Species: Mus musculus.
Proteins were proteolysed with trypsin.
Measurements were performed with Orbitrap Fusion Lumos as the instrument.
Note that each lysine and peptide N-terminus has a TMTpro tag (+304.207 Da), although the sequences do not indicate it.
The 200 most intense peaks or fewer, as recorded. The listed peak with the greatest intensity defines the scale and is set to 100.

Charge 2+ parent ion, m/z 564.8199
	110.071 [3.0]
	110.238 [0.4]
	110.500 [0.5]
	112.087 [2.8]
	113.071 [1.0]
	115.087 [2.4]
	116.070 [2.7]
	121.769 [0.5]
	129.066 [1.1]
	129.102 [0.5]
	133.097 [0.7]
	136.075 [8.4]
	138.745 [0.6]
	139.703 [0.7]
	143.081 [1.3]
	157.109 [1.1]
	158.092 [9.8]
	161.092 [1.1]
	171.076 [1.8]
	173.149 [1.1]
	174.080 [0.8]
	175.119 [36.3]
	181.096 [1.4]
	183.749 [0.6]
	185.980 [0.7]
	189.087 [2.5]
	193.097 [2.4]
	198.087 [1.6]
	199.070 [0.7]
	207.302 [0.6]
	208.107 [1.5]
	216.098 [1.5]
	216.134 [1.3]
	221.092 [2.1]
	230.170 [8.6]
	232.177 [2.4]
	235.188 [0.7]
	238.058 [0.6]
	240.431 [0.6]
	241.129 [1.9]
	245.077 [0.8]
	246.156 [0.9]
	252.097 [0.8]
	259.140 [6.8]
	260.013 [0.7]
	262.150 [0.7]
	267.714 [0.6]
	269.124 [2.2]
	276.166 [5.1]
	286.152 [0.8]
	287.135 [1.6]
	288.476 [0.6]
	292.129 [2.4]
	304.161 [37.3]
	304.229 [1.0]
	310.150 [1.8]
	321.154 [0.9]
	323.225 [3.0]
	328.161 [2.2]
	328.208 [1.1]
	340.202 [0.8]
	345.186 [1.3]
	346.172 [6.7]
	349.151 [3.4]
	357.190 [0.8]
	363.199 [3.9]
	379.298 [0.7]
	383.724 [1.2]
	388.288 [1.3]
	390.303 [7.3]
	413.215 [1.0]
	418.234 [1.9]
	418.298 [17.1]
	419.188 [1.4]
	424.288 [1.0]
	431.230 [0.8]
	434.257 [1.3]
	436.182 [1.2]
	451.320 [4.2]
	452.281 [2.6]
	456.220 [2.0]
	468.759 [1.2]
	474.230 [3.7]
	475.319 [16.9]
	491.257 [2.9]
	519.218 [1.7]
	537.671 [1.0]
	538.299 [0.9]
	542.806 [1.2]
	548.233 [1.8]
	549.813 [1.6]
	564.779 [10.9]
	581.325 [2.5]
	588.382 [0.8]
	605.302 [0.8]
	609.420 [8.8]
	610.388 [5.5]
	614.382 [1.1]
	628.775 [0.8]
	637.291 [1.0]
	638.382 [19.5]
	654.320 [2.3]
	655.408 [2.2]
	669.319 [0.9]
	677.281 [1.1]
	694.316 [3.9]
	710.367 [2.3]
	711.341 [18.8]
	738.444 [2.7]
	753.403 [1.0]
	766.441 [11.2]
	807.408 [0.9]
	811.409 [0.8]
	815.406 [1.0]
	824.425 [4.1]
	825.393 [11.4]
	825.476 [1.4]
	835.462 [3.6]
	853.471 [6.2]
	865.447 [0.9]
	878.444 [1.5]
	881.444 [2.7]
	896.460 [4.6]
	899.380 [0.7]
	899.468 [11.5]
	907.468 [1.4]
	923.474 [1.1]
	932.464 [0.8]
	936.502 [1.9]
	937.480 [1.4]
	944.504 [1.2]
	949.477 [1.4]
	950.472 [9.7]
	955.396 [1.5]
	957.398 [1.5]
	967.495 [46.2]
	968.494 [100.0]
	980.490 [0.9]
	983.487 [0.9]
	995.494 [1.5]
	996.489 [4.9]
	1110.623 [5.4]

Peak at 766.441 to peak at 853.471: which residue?
Observed difference: 87.030. Matching residue: serine (S). Residue mass: 87.032.

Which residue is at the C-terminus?
Arginine (R)

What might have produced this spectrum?
IGYQSTR
ID confidence: very high

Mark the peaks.
m/z 112.087: immonium R-NH3
m/z 136.075: immonium Y
m/z 157.109: y1-H2O
m/z 158.092: y1-NH3
m/z 175.119: y1
m/z 259.140: y2-NH3
m/z 276.166: y2
m/z 345.186: y3-H2O
m/z 346.172: y3-NH3
m/z 349.151: int. GYQ
m/z 363.199: y3
m/z 390.303: a1
m/z 418.298: b1
m/z 436.182: int. GYQS
m/z 474.230: y4-NH3
m/z 475.319: b2
m/z 491.257: y4
m/z 610.388: a3
m/z 637.291: y5-NH3
m/z 638.382: b3
m/z 654.320: y5
m/z 694.316: y6-NH3
m/z 711.341: y6
m/z 738.444: a4
m/z 766.441: b4
m/z 825.476: a5
m/z 835.462: b5-H2O
m/z 853.471: b5
m/z 936.502: b6-H2O

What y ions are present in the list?
y1, y2, y3, y4, y5 and y6.

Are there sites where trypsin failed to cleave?
Missed cleavages: none.

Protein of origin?
Arylamine N-acetyltransferase 2 (Nat2, P50295), residues 10 to 16.

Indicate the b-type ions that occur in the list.
b1, b2, b3, b4 and b5.